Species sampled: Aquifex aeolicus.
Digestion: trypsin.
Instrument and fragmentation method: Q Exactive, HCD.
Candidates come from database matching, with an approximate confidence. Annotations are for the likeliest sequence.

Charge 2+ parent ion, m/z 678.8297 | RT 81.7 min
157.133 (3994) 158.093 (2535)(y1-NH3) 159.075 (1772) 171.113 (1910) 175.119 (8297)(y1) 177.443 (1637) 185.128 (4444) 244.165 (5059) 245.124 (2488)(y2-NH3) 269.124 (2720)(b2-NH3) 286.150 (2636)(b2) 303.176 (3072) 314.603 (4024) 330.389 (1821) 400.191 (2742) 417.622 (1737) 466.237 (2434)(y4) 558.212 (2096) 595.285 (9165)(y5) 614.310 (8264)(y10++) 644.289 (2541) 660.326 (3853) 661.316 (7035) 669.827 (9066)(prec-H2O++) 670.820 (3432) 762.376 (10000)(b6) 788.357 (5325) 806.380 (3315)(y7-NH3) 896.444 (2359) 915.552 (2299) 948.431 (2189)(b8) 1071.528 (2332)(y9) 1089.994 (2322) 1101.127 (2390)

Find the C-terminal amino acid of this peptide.
Arginine (R)

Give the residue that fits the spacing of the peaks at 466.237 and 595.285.
The separation is 129.048, consistent with glutamate (E) at residue mass 129.043.

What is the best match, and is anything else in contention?
- ERFTLDEGFSR [firm]

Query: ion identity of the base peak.
mz=762.376; ion=b6; description=the first 6 residues (ERFTLD), charge 1+